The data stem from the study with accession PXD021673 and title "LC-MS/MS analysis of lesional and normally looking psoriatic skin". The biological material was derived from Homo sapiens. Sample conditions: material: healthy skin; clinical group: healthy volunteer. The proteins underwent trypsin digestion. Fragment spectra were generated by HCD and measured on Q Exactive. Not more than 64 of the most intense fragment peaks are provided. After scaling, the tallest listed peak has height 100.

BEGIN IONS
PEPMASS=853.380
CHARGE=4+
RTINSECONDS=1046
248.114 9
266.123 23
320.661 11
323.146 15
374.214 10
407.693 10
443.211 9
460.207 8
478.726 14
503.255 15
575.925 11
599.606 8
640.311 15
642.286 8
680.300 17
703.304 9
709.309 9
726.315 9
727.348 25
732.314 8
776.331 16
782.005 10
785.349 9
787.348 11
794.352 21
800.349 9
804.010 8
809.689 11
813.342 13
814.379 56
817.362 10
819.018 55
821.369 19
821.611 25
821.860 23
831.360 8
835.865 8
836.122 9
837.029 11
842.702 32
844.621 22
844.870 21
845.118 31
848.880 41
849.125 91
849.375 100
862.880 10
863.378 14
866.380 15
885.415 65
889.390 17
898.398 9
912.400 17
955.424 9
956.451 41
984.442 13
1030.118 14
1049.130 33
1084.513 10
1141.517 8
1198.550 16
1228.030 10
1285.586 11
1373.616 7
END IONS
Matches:
1. AGHGHSAESSRQSGTHHAENSSGGQAASSHEQAR, probability 99%
Chemical formula: C132H204N54O54 | Intensity explained: 76% | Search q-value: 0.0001 | Protein match: Filaggrin (FLG, P20930) | Organism: Homo sapiens | Measured neutral mass: 3409.491 Da
Fragment assignments:
mz,ion
248.11,b3-H2O
266.12,b3
320.66,y5²⁺
323.15,b4
374.21,y3
407.69,y7²⁺
443.21,y8²⁺
460.21,b5
478.73,y9²⁺
503.26,y4
640.31,y5
642.29,b19³⁺
680.30,b20³⁺
709.31,b21³⁺
727.35,y6
776.33,b24³⁺
785.35,b16-H2O²⁺
794.35,b16²⁺
814.38,y7
819.02,b25³⁺
842.70,b26³⁺
848.88,precursor-H2O⁴⁺
849.13,precursor-NH3⁴⁺
849.38,precursor-NH3⁴⁺ 13C
862.88,b17²⁺
863.38,b17²⁺ 13C
866.38,b27³⁺
885.42,y8
889.39,b18-H2O²⁺
898.40,b18²⁺
912.40,y18²⁺
955.42,y28³⁺
956.45,y9
984.44,y29³⁺
1030.12,y30³⁺
1049.13,y31³⁺
1084.51,y10
1141.52,y11
1198.55,y12
1228.03,b25²⁺
1285.59,y13